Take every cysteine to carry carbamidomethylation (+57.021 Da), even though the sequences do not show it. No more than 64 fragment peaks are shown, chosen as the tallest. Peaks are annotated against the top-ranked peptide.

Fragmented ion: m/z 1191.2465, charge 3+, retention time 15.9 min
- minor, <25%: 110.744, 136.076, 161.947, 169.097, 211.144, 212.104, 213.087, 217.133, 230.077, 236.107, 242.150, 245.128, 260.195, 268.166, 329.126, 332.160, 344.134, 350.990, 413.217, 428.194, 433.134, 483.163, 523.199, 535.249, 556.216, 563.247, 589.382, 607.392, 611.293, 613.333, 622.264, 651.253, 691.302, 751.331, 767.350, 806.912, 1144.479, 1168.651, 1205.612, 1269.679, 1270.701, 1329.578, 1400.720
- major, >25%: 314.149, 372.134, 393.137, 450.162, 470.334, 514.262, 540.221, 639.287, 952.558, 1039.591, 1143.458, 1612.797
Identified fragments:
136.08,Y immonium
169.10,internal PA
211.14,internal PL
212.10,internal PN
213.09,internal PD
217.13,internal PF-CO
230.08,b2
242.15,internal IQ
245.13,internal PF
260.20,y2
268.17,internal PAV
314.15,internal PFS-H2O
329.13,internal CPA
332.16,internal PFS
372.13,internal PNC
393.14,b3
428.19,internal CPAV
433.13,b4-NH3
450.16,b4
470.33,y4
535.25,a5
540.22,internal PNCPA
563.25,b5
607.39,y5
639.29,internal PNCPAV
691.30,b6
806.91,y14^2
952.56,y8
1039.59,y9
1168.65,y10
1269.68,y11
1329.58,b12
1400.72,y12
1612.80,y14
Likeliest peptide: NDYGIQPNCPAVPFSVTVPDMTESPTFHPLLK (confidence 0.90)
Modified residues: only the fixed ones
Elemental formula: C161H243N39O49S2
Calculated monoisotopic mass: 3570.7163 Da
Mass error: +0.4 ppm
Explained intensity: 74%
Bond coverage: 15 of 31
Measured neutral mass: 3570.718 Da

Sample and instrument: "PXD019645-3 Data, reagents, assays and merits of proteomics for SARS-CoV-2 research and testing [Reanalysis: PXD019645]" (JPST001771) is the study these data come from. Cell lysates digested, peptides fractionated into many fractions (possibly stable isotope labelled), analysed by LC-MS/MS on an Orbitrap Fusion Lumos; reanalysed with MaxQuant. Proteins were digested with trypsin. Analysis was carried out on Orbitrap Fusion Lumos.